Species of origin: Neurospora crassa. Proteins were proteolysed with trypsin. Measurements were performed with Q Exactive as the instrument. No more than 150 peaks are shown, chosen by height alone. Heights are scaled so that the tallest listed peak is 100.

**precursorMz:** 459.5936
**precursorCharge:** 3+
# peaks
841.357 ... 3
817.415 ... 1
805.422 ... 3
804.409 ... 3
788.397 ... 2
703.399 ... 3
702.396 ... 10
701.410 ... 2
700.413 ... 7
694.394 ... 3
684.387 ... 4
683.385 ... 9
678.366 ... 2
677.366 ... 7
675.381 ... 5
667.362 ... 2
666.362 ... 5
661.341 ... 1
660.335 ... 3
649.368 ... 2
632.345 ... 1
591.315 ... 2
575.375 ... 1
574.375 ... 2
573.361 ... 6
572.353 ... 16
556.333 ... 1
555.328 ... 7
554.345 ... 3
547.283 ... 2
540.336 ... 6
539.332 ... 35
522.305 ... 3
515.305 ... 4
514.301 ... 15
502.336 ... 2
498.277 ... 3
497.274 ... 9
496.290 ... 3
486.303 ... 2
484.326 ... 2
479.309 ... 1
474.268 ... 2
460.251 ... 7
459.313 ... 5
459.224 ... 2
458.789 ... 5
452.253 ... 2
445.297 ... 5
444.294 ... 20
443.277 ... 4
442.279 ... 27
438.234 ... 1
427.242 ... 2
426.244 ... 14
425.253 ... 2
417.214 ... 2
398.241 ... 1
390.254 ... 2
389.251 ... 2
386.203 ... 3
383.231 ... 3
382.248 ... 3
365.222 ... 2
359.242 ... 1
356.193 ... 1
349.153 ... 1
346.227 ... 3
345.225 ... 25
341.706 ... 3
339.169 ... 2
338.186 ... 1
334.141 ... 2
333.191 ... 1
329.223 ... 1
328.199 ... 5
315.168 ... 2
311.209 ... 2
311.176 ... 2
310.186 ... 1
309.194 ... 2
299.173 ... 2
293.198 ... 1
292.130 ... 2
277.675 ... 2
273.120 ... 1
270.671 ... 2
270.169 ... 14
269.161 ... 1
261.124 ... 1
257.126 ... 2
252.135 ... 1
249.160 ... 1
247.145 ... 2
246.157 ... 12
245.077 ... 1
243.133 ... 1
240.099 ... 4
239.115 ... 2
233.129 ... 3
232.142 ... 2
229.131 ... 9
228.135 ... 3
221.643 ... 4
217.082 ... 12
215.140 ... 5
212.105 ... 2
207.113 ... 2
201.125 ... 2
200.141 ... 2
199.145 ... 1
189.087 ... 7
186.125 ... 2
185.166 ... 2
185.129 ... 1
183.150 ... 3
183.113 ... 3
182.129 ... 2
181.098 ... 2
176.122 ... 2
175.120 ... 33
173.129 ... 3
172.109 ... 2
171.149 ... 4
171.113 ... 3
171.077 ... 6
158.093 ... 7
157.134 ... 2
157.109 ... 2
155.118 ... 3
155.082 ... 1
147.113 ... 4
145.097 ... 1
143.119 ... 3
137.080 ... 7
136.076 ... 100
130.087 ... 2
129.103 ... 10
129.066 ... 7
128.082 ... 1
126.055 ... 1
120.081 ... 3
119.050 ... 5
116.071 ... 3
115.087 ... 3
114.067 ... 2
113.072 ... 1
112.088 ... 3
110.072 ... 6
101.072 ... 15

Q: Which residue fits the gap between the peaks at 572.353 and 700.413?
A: Observed 128.060, residue mass 128.059, matched to glutamine (Q).

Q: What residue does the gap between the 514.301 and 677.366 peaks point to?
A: Difference 163.065, in line with tyrosine (Y) (residue mass 163.063).

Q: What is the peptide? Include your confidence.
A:
1. KSLNAYQQVVAR [99%]

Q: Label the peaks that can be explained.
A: 101.07 -> Imm-Q, 112.09 -> Imm-R-NH3, 136.08 -> Imm-Y, 137.08 -> Imm-Y isotope, 143.12 -> internal VA-CO, 157.11 -> y1-H2O, 158.09 -> y1-NH3, 171.11 -> internal VA, 171.15 -> internal VV-CO, 173.13 -> internal SL-CO, 175.12 -> y1, 176.12 -> y1 isotope, 183.11 -> internal SL-H2O, 199.15 -> internal VV, 200.14 -> internal LN-CO, 201.13 -> internal SL, 228.14 -> internal LN, 229.13 -> y2-NH3, 246.16 -> y2, 257.13 -> internal QQ, 292.13 -> internal YQ, 299.17 -> internal LNA, 311.21 -> b3-H2O, 315.17 -> internal SLN, 328.20 -> y3-NH3, 329.22 -> b3, 345.23 -> y3, 346.23 -> y3 isotope, 349.15 -> internal NAY, 356.19 -> internal QQV, 386.20 -> internal SLNA, 398.24 -> internal QVVA, 425.25 -> b4-H2O, 444.29 -> y4, 445.30 -> y4 isotope, 486.30 -> a5, 496.29 -> b5-H2O, 497.27 -> b5-NH3, 498.28 -> b5-NH3 isotope, 514.30 -> b5, 515.31 -> b5 isotope, 555.33 -> y5-NH3, 556.33 -> y5-NH3 isotope, 572.35 -> y5, 573.36 -> y5 isotope, 649.37 -> a6, 660.34 -> b6-NH3, 661.34 -> b6-NH3 isotope, 677.37 -> b6, 678.37 -> b6 isotope, 683.39 -> y6-NH3, 684.39 -> y6-NH3 isotope, 700.41 -> y6, 701.41 -> y6 isotope, 788.40 -> b7-NH3

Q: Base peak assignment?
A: Assignment for m/z 136.076: Imm-Y, i.e. the immonium ion of tyrosine.

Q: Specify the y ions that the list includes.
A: y1, y2, y3, y4, y5 and y6.

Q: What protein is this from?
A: glutamine--fructose-6-phosphate transaminase (isomerizing) (gfa1, Q7S0B7), residues 620 to 631.

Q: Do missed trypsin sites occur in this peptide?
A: 1; cleavage was missed after K1.